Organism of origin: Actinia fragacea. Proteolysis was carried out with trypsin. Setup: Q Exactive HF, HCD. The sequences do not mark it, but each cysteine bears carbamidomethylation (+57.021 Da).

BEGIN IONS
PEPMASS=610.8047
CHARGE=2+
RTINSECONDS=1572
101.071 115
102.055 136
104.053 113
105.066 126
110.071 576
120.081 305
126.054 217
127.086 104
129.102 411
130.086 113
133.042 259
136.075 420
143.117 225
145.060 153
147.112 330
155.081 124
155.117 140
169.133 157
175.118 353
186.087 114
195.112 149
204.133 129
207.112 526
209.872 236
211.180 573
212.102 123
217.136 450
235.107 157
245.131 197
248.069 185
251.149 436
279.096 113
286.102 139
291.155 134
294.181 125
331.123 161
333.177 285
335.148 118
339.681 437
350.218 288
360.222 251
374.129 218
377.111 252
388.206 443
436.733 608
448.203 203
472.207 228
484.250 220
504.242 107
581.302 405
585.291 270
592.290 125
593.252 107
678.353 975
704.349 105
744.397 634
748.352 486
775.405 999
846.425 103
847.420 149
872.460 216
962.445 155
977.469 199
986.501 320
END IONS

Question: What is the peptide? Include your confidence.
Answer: SFGGPPPPPPDR
Posterior probability: 99%

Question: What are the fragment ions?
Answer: 175.12 -> y(1) +R, 484.25 -> y(4) +PPD, 581.30 -> y(5) +P, 678.35 -> y(6) +P, 339.68 -> y(6)^2, 775.41 -> y(7) +P, 388.21 -> y(7)^2, 872.46 -> y(8) +P, 436.73 -> y(8)^2, 986.50 -> y(10) +GG, 235.11 -> b(2) +SF, 207.11 -> a(2), 212.10 -> int(GGP), 504.24 -> int(PPPPD), 120.08 -> F immonium

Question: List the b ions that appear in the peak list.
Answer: b2.

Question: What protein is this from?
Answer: Basic proline-rich protein-like (LOC116296730, A0A6P8I7J9, Actinia tenebrosa), residues 225 to 236.

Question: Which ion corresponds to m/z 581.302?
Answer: m/z 581.302 corresponds to y(5), i.e. the last 5 residues (PPPDR), charge 1+.